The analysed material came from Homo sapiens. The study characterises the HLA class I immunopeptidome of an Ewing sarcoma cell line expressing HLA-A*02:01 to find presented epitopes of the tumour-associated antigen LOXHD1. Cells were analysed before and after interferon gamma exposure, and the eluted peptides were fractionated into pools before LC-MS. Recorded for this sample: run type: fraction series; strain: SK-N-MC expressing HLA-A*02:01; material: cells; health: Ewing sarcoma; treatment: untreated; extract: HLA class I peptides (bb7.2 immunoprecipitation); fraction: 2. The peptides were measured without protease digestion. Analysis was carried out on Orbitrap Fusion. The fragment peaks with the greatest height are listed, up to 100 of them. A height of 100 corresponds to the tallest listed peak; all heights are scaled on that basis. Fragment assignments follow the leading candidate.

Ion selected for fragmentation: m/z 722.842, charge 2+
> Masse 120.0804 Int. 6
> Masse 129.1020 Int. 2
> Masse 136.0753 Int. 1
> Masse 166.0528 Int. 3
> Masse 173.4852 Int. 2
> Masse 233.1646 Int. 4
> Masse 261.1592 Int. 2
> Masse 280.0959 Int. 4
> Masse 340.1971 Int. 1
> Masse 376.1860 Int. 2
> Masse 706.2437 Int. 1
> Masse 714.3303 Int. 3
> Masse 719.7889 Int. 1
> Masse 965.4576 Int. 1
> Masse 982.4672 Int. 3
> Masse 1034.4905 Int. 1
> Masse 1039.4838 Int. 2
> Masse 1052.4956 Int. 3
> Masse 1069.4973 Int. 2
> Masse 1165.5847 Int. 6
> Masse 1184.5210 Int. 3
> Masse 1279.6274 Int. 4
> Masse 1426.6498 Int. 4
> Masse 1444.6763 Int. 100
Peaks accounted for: immonium F 120.0804; immonium Y 136.0753; y1 166.0528; a2 233.1646; b2 261.1592; y2 280.0959; PNK internal 340.1971; b3 376.1860; p-NH3++ 714.3303; y8 982.4672; b9-H2O 1034.4905; b9 1052.4956; y9 1069.4973; b10 1165.5847; y10 1184.5210; b11 1279.6274; p 1444.6763
Proposed peptides:
1. FLDSPNKYSLNM(ox), very high
PTMs: oxidation on M12
Chemical formula: C64H97N15O21S
Monoisotopic mass: 1443.6704 Da
Explained intensity: 92%
Backbone bonds with an ion: 6 of 11
Protein: BCL-6 corepressor (BCOR, Q6W2J9)
Residues: 206-217
Taxon: Homo sapiens
Stretches of unproven order: F1-L2, P5-S9